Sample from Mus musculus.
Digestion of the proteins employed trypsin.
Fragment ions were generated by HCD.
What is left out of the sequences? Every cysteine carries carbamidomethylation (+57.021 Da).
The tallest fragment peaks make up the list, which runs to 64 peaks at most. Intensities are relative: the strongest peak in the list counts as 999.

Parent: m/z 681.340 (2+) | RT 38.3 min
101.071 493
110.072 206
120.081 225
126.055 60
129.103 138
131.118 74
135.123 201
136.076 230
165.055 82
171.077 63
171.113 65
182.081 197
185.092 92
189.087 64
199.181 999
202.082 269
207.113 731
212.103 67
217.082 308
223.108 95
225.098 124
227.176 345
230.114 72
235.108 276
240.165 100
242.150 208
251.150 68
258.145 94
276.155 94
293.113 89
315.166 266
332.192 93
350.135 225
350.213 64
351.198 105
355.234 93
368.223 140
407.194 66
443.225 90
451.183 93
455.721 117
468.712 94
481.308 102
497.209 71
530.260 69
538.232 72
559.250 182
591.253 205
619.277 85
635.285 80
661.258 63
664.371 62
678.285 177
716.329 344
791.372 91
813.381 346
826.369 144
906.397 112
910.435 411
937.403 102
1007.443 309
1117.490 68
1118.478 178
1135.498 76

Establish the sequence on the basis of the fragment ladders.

Precursor m/z 681.340, charge 2+, neutral mass 1360.665 Da.

y-ion ladder, read starting at the C-terminus, from H2O plus a proton (19.018):
y1 182.081: +163.063 = Y
y(n) 591.253: +409.172 = a stretch that the mass alone does not identify
y(n) 678.285: +87.032 = S
y(n) 791.372: +113.087 = L/I
y(n) 906.397: +115.025 = D
y(n) 1007.443: +101.046 = T
y(n) 1135.498: +128.055 = Q
Spacing between the final y ion and MH+: 226.17 = possibly L/I + L/I

Stepping through the b ions from the N-terminus, beginning from a proton (1.007):
b2 227.176: +226.169 = possibly L/I + L/I
b3 355.234: +128.058 = Q

That gives (226.169 Da)QTDLS(409.172 Da)Y; these steps do not settle the rest. I and L are not distinguished.

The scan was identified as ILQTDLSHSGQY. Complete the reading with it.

IL weighs 226.168, for the gap of 226.169.
HSGQ weighs 409.171, for the gap of 409.172.
Calculated mass 1360.662 Da; observed 1360.665 Da.

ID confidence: near certain
Explained peaks:
101.071 imm Q
110.072 imm H
136.076 imm Y
182.081 y1
199.181 a2
227.176 b2
293.113 y2-17
350.135 y3-17
355.234 b3
559.250 y10-18^2
591.253 y5
661.258 y6-17
678.285 y6
791.372 y7
906.397 y8
1007.443 y9
1117.490 y10-18
1118.478 y10-17
1135.498 y10